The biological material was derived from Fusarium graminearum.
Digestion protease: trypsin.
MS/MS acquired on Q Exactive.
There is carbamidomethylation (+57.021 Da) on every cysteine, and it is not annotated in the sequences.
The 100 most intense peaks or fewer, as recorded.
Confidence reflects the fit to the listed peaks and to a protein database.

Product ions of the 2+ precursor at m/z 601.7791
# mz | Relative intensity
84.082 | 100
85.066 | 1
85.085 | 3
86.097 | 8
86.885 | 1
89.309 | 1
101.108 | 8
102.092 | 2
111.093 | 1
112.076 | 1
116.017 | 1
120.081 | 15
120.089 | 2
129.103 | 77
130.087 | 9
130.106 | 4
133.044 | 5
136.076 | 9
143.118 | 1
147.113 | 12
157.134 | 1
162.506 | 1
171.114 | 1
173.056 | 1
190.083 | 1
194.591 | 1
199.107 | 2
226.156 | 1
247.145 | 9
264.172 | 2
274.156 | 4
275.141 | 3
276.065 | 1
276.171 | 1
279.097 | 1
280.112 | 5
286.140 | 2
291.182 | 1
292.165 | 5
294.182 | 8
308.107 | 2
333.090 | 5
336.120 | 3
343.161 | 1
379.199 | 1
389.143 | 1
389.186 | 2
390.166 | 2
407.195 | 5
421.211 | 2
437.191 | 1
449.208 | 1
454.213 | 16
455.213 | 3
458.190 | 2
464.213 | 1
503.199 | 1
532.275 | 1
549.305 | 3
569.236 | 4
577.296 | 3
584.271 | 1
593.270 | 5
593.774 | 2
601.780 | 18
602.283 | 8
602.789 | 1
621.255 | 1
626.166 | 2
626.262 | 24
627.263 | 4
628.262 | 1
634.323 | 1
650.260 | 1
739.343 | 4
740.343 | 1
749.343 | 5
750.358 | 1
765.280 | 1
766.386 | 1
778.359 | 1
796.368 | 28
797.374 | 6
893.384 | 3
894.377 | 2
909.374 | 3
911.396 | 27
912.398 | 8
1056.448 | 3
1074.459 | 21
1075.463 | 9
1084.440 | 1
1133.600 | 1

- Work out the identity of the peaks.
  147.113 → y1 +K
294.182 → y2 +F
454.213 → y3 +C
569.236 → y4 +D
626.262 → y5 +G
739.343 → y6 +I
796.368 → y7 +G
911.396 → y8 +N(+0.98)
1074.459 → y9 +Y
292.165 → b2 +KY
407.195 → b3 +N(+0.98)
464.213 → b4 +G
577.296 → b5 +I
634.323 → b6 +G
749.343 → b7 +D
909.374 → b8 +C
1056.448 → b9 +F
129.103 → y1-H2O
130.087 → y1-NH3
276.171 → y2-H2O
437.191 → y3-NH3
778.359 → y7-H2O
893.384 → y8-H2O
274.156 → b2-H2O
275.141 → b2-NH3
389.186 → b3-H2O
390.166 → b3-NH3
101.108 → a1
264.172 → a2
379.199 → a3
549.305 → a5
593.270 → parent-NH3++
601.780 → parent++
143.118 → internal GI-CO
171.114 → internal GI
173.056 → internal N(+0.98)G
276.065 → internal DC
279.097 → internal YN(+0.98)
280.112 → internal CF-CO
286.140 → internal N(+0.98)GI
308.107 → internal CF
333.090 → internal GDC
336.120 → internal YN(+0.98)G
343.161 → internal N(+0.98)GIG
449.208 → internal YN(+0.98)GI
84.082 → imm. K-NH3
86.097 → imm. L/I
120.081 → imm. F
133.044 → imm. C(cam)
136.076 → imm. Y
85.085 → imm. K-NH3 13C
130.106 → y1-H2O 13C
455.213 → y3 13C
593.774 → parent-NH3++ 13C
602.283 → parent++ 13C
602.789 → parent++ 13C2
627.263 → y5 13C
628.262 → y5 13C2
740.343 → y6 13C
797.374 → y7 13C
912.398 → y8 13C
1075.463 → y9 13C

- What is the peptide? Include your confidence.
  KYN(+0.98)GIGDCFK, 99%